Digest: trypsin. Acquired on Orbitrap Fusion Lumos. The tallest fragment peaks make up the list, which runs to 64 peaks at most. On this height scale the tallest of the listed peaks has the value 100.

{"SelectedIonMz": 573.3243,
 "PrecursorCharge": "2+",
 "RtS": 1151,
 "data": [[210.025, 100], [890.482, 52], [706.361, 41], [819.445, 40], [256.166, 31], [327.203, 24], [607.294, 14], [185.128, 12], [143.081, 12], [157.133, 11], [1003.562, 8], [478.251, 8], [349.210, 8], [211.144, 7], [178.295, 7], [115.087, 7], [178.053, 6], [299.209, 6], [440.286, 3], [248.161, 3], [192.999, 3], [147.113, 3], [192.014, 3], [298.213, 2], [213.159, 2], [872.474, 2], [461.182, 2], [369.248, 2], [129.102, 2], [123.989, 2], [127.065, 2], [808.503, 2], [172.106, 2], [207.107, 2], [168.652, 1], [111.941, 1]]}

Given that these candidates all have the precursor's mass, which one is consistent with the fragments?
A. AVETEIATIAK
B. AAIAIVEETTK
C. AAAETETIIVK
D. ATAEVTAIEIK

Selected: B, AAIAIVEETTK.

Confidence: firm
Peak labels:
| m/z | ion |
|---|---|
| 147.113 | y1 |
| 248.161 | y2 |
| 349.210 | y3 |
| 478.251 | y4 |
| 607.294 | y5 |
| 706.361 | y6 |
| 819.445 | y7 |
| 890.482 | y8 |
| 1003.562 | y9 |
| 143.081 | b2 |
| 256.166 | b3 |
| 327.203 | b4 |
| 440.286 | b5 |
| 129.102 | y1-H2O |
| 872.474 | y8-H2O |
| 115.087 | a2 |
| 299.209 | a4 |
| 157.133 | int. AI-CO |
| 185.128 | int. AI |
| 213.159 | int. IV |
| 298.213 | int. IAI |
| 369.248 | int. AIAI |